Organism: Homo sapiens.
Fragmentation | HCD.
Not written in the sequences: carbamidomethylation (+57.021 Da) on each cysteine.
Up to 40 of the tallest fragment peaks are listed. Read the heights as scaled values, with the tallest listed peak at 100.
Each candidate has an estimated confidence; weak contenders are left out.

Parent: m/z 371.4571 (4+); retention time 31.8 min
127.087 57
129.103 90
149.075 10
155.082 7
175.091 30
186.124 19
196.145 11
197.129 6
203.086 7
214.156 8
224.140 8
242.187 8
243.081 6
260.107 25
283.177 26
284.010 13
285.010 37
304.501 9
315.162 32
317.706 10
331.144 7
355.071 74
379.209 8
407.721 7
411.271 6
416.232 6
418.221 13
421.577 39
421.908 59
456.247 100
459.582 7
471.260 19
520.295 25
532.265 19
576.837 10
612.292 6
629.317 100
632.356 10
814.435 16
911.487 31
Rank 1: AMQLKPGKPNGWR, probability 99%
Modified residues: none; Elemental formula: C66H107N21O16S; Mass error: +4.5 ppm; Share of listed intensity explained: 61%; Protein match: ADP-ribosylhydrolase ARH1 (ADPRH, P54922); Position in protein: 107-119; Stretches of unproven order: G11-R13
Marked peaks: internal PG-CO at 127.087; internal PG at 155.082; a(2) at 175.091; internal GK at 186.124; b(2) at 203.086; internal LK at 242.187; internal MQ at 260.107; internal KPG at 283.177; y(8)+++ at 304.501; y(5)++ at 315.162; b(3) at 331.144; y(6)++ at 379.209; y(7)++ at 407.721; internal KPGK at 411.271; y(3) at 418.221; y(8)++ at 456.247; y(12)+++ at 471.260; y(9)++ at 520.295; y(4) at 532.265; y(10)++ at 576.837; y(5)-NH3 at 612.292; y(5) at 629.317; y(11)-NH3++ at 632.356; y(7) at 814.435; y(8) at 911.487